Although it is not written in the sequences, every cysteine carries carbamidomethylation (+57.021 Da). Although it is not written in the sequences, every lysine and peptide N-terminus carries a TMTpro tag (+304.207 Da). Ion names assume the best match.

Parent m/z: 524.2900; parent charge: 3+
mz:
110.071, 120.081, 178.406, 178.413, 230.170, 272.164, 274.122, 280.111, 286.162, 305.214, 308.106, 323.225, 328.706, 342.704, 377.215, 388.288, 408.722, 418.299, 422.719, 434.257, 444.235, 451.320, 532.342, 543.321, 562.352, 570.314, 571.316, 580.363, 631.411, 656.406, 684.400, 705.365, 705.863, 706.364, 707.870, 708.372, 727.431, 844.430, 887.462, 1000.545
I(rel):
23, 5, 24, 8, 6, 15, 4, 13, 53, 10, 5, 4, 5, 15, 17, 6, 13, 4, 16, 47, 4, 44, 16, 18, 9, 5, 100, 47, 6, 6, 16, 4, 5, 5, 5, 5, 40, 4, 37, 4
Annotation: Imm-H 110.071; Imm-F 120.081; internal IC 274.122; internal CF-CO 280.111; b2²⁺ 286.162; cleaved tag 305.214; internal CF 308.106; b3²⁺ 342.704; b4²⁺ 422.719; b1 434.257; y4²⁺ 444.235; y1 451.320; a2 543.321; y2-H2O 562.352; b2 571.316; y2 580.363; a3 656.406; b3 684.400; y3 727.431; b4 844.430; y4 887.462; y5 1000.545
Proposed peptides: {"EHICFEK": "very strong, 99%"}
Monoisotopic mass: 1569.8470 Da
Matched intensity: 78%
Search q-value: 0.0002
Species: Homo sapiens
Observed mass: 1569.848 Da

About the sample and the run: The sample was obtained from Homo sapiens. Peptides were produced with trypsin as the protease. The fragmentation method was HCD, and the measurements were made on Orbitrap Fusion Lumos.